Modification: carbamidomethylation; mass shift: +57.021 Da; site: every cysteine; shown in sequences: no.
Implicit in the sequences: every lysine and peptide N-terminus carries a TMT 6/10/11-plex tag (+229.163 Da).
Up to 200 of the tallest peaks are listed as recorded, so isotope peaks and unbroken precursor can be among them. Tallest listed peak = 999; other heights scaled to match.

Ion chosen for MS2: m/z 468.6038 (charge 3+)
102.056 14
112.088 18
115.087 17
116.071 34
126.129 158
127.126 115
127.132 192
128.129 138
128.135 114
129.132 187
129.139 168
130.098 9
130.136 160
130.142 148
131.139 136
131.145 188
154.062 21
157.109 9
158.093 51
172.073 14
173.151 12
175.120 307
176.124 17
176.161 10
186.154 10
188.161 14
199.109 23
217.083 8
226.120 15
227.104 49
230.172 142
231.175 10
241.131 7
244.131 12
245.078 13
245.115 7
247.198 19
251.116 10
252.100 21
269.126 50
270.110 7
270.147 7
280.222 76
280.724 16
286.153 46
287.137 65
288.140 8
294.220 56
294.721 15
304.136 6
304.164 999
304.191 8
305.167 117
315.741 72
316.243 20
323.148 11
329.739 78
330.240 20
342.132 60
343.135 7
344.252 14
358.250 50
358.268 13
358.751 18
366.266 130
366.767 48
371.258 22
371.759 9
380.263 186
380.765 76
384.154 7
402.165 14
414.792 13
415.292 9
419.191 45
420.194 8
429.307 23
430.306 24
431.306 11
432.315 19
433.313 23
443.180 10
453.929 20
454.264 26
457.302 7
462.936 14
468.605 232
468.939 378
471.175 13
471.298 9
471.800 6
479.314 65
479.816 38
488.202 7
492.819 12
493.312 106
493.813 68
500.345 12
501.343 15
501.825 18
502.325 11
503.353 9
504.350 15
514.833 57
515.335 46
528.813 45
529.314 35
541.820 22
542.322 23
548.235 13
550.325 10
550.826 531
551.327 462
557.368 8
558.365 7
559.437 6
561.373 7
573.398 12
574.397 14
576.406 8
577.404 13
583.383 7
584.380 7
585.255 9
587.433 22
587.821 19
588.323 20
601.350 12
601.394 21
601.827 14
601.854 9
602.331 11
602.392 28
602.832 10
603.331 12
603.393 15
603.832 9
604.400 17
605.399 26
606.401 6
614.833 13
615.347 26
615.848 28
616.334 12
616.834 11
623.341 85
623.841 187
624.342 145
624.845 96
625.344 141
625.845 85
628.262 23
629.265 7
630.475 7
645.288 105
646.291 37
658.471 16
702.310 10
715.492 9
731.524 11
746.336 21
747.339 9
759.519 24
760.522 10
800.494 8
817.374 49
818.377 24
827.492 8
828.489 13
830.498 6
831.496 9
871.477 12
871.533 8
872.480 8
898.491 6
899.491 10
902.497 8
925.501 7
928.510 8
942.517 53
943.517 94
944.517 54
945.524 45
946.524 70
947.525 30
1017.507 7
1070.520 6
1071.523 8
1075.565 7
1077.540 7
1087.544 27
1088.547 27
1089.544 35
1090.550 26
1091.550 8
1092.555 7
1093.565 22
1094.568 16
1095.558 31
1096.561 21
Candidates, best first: {"KATPEDER": 0.99}
Modifications: only the fixed ones | Elemental formula: C54[13C]8H104N14[15N]2O20 | Theoretical neutral mass: 1402.7822 Da | Error: +5.3 ppm | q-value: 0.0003 | Protein match: PSP1 domain protein (Dhaf_0062, B8FY26) | Organism: Desulfitobacterium hafniense | Order taken from the database: none
Peaks accounted for: 102.056 immonium E; 112.088 immonium R-NH3; 126.129 reporter; 127.126 reporter; 127.132 reporter; 128.129 reporter; 128.135 reporter; 129.132 reporter; 129.139 reporter; 130.136 reporter; 130.142 reporter; 131.139 reporter; 131.145 reporter; 157.109 y1-H2O; 158.093 y1-NH3; 175.120 y1; 176.124 y1 iso1; 199.109 internal TP; 217.083 internal ED-CO; 227.104 internal PE; 230.172 tag ion; 231.175 tag ion iso1; 245.078 internal ED; 270.147 internal ATP; 286.153 y2-H2O; 287.137 y2-NH3; 288.140 y2-NH3 iso1; 294.220 b1^2+; 294.721 b1^2+ iso1; 304.164 y2; 305.167 y2 iso1; 323.148 y5^2+; 329.739 b2^2+; 330.240 b2^2+ iso1; 342.132 internal PED; 343.135 internal PED iso1; 371.258 b3-H2O^2+; 371.759 b3-H2O^2+ iso1; 380.263 b3^2+; 380.765 b3^2+ iso1; 402.165 y3-NH3; 419.191 y3; 420.194 y3 iso1; 443.180 internal TPED; 468.605 p^3+; 468.939 p^3+ iso1; 471.175 internal PEDE; 493.312 b5^2+; 493.813 b5^2+ iso1; 541.820 b6-H2O^2+; 542.322 b6-H2O^2+ iso1; 548.235 y4; 550.826 b6^2+; 551.327 b6^2+ iso1; 559.437 a1; 587.433 b1; 615.347 b7^2+; 615.848 b7^2+ iso1; 628.262 y5-NH3; 629.265 y5-NH3 iso1; 630.475 a2; 645.288 y5; 646.291 y5 iso1; 658.471 b2; 731.524 a3; 746.336 y6; 747.339 y6 iso1; 759.519 b3; 760.522 b3 iso1; 817.374 y7; 818.377 y7 iso1

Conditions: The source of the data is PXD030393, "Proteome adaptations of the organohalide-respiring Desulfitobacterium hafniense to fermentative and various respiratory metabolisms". organism=Desulfitobacterium hafniense DCB-2. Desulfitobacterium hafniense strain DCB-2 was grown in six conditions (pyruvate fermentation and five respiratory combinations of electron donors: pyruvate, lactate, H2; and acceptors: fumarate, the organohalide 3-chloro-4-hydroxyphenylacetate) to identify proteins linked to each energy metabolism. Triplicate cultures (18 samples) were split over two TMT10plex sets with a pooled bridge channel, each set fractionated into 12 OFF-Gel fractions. Recorded for this sample: strain: DCB-2; material: cells; extract: OFF-Gel peptide fraction; fraction: 03. Protease: trypsin. Fragment spectra were generated by HCD and measured on Orbitrap Fusion Lumos.